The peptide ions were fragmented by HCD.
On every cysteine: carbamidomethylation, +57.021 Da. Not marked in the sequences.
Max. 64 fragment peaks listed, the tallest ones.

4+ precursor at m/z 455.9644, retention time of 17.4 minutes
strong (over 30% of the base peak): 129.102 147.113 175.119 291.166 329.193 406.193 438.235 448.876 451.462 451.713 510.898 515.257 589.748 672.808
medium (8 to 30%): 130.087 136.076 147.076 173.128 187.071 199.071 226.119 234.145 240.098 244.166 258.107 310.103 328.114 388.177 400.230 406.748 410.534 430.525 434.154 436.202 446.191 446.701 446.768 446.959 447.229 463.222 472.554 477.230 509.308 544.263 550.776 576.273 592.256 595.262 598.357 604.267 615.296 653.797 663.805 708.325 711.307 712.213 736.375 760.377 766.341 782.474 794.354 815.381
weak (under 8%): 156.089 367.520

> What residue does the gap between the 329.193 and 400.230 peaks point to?
The match is alanine (A): gap 71.037, residue mass 71.037.

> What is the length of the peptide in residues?
17 residues.

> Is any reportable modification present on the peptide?
No, there is none to report.

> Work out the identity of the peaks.
y1 +K (147.113); y2 +S (234.145); y3 +G (291.166); y4 +D (406.193); y5 +A (477.230); y6 +D (592.256); y11++ (589.748); y12++ +K (653.797); y12+++ (436.202); y13++ +D (711.307); b3 +RTA (329.193); b4 +A (400.230); b5 +D (515.257); b10++ (550.776); b10+++ (367.520); b11++ +E (615.296); b11+++ (410.534); b12++ +D (672.808); b12+++ (448.876); b13++ +A (708.325); b13+++ (472.554); b14+++ +D (510.898); b15++ +G (794.354); y1-H2O (129.102); y1-NH3 (130.087); b12-H2O++ (663.805); prec-H2O++++ (451.462); prec-NH3++++ (451.713); internal AD (187.071); internal AAD (258.107)

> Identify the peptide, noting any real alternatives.
RTAADKDRGEEDADGSK (confidence 99%)

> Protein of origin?
Eukaryotic translation initiation factor 4 gamma 1 (EIF4G1, Q04637), residues 740 to 756.

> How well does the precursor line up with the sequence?
Computed m/z 455.9647, giving -0.6 ppm error.

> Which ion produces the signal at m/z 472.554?
m/z: 472.554 | Ion: b13+++ | Description: the first 13 residues (RTAADKDRGEEDA), charge 3+